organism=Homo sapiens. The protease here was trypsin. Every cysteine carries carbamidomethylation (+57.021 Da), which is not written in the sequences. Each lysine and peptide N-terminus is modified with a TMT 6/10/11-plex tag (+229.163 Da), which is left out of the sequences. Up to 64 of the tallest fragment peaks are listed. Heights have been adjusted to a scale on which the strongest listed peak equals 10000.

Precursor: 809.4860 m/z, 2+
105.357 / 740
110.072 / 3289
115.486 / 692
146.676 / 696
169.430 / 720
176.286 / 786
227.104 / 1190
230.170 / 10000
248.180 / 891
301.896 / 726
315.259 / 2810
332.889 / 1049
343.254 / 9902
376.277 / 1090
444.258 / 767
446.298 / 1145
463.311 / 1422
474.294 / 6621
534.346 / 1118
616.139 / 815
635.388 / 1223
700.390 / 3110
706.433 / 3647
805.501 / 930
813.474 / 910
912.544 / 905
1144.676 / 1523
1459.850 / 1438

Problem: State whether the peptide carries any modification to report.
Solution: No, there is none to report.

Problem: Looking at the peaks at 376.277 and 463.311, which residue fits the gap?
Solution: Gap: 87.034 | Match: serine (S) | Residue mass: 87.032

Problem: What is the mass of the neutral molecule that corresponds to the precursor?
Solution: Taking the proton mass 1.00728 off the m/z and then multiplying by 2 gives 1616.957 Da.

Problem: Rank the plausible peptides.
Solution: LMPEIVATASK [near certain]

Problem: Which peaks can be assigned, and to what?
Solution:
| m/z | ion |
|---|---|
| 227.10 | internal-PE |
| 230.17 | cleaved tag |
| 315.26 | a1 |
| 343.25 | b1 |
| 376.28 | y1 |
| 446.30 | a2 |
| 463.31 | y2 |
| 474.29 | b2 |
| 534.35 | y3 |
| 635.39 | y4 |
| 700.39 | b4 |
| 706.43 | y5 |
| 805.50 | y6 |
| 813.47 | b5 |
| 912.54 | b6 |
| 1144.68 | y9 |

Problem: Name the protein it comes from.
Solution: Stalled ribosome sensor GCN1 (GCN1, Q92616), residues 1735 to 1745.

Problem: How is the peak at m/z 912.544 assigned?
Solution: That peak, m/z 912.544, is b6: the first 6 residues (LMPEIV), charge 1+.